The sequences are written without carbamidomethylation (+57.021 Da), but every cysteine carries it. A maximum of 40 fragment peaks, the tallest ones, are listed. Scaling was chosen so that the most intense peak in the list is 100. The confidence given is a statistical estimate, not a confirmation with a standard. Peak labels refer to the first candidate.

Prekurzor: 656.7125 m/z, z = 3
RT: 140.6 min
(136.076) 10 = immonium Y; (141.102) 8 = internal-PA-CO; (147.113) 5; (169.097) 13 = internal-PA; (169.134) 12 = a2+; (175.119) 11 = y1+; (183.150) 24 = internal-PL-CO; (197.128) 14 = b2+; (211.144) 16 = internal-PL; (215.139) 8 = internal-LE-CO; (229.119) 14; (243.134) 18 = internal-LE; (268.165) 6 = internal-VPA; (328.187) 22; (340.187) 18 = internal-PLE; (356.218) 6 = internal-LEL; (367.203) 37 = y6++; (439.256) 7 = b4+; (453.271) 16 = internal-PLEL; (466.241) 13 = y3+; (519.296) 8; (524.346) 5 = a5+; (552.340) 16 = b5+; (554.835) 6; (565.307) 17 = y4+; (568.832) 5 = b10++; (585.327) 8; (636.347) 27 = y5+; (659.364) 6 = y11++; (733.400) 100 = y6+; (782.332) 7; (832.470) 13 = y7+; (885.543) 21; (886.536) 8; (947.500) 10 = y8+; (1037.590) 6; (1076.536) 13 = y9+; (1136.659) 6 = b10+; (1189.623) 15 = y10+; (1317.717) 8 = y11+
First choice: VPLELVKLEDVPAVYQR (near certain)
Modifications: none
Formula: C91H150N22O26
Mass error: +3.3 ppm
Share of listed intensity explained: 82%
Backbone bonds with an ion: 13 of 16
Observed mass: 1967.116 Da
Order not fixed by the main ion series: V1-P2, L3-E4, Y15-Q16

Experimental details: The study covers Caenorhabditis elegans and Homo sapiens. Enzyme used for proteolysis: trypsin. How were the spectra acquired? On Q Exactive HF, using HCD.